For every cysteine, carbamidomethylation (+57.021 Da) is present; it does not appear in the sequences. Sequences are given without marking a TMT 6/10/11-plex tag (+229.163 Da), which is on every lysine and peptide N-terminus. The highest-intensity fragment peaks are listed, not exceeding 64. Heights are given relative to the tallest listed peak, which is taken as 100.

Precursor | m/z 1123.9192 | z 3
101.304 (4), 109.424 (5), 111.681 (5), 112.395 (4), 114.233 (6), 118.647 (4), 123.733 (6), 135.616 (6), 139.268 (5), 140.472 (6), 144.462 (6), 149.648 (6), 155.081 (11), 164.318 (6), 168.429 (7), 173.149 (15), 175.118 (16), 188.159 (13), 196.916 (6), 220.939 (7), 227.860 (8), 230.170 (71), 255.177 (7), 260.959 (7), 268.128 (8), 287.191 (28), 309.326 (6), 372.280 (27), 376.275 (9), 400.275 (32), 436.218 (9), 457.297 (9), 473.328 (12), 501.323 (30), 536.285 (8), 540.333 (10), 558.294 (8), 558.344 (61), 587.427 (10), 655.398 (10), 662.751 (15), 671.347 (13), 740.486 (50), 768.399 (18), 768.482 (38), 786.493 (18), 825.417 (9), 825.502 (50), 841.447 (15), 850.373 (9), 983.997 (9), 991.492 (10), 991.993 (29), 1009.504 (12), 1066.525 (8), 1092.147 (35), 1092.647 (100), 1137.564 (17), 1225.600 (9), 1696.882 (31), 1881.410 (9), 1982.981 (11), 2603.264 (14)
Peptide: GLTGPIGP(ox)P(ox)GPAGAP(ox)GDKGEAGPSGPP(ox)GPTGAR - 35%; alternatively GLTGPIGPP(ox)GP(ox)AGAP(ox)GDKGEAGPSGPP(ox)GPTGAR - 30%
Fragment ions under the best match: intact tag = 230.170, b4 = 558.344, b7 = 825.502, a6 = 740.486, b6 = 768.482, b2 = 400.275, b3 = 501.323, b1 = 287.191, a2 = 372.280, y8 = 768.399, y13 = 1137.564, y1 = 175.118, y7 = 671.347, y11 = 1009.504, a3 = 473.328, y11-H2O = 991.492, b5 = 655.398, b4-H2O = 540.333, y9 = 825.417, y12 = 1066.525, y6 = 558.294, P(ox)GP internal = 268.128

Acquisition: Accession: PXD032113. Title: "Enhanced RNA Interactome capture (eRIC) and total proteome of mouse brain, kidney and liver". Sampled organism(s): Mus musculus. Experimental condition: strain: C57BL/6J; genotype: wild type. Cleavage enzyme: trypsin. The spectra were recorded on Orbitrap Fusion Lumos.